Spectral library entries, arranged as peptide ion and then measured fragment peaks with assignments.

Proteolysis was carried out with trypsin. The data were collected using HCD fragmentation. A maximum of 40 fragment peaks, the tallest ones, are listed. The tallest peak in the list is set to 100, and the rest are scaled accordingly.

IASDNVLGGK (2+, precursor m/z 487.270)
110.071 = 3
129.102 = 10 [y1-H2O]
130.086 = 4 [y1-NH3]
147.113 = 7 [y1]
157.134 = 88 [a2]
159.076 = 3 [internal AS]
185.129 = 42 [b2]
186.124 = 7 [y2-H2O]
203.066 = 3 [internal SD]
204.134 = 10 [y2]
214.119 = 4 [internal NV]
230.077 = 4 [internal DN]
261.156 = 49 [y3]
317.109 = 15 [internal SDN]
329.146 = 5 [internal DNV]
371.156 = 3
374.240 = 54 [y4]
388.147 = 6 [internal ASDN]
388.183 = 13
398.167 = 3
416.178 = 23 [internal SDNV]
442.194 = 5
459.220 = 7
469.204 = 2
470.188 = 6
473.308 = 11 [y5]
484.241 = 3
512.236 = 3
529.262 = 5
555.278 = 4
582.289 = 3 [b6-H2O]
583.273 = 3 [b6-NH3]
587.351 = 21 [y6]
600.299 = 4 [b6]
702.379 = 15 [y7]
771.400 = 4 [y8-H2O]
789.410 = 100 [y8]
799.395 = 5
842.437 = 14 [y9-H2O]
860.447 = 82 [y9]
How sure: high

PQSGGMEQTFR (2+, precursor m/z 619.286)
101.071 = 5 [Imm-Q]
104.053 = 3 [Imm-M]
110.071 = 7
115.087 = 27
120.081 = 3 [Imm-F]
129.102 = 6
130.086 = 3
147.113 = 6
156.077 = 2
159.092 = 2
173.129 = 4
175.119 = 9 [y1]
198.124 = 16 [a2]
201.124 = 7
226.119 = 31 [b2]
262.140 = 3
313.115 = 4
313.151 = 5 [b3]
319.161 = 10
322.188 = 3 [y2]
368.156 = 2
418.230 = 6
419.233 = 9
423.235 = 5 [y3]
551.295 = 9 [y4]
552.750 = 2
561.754 = 15 [y10-H2O^2]
601.768 = 3
610.281 = 3 [parent-H2O^2]
610.774 = 6 [parent-NH3^2]
680.337 = 10 [y5]
811.379 = 5 [y6]
868.399 = 8 [y7]
925.420 = 25 [y8]
994.444 = 4 [y9-H2O]
995.427 = 2 [y9-NH3]
1012.453 = 100 [y9]
1122.502 = 4 [y10-H2O]
1123.484 = 20 [y10-NH3]
1140.511 = 25 [y10]
How sure: high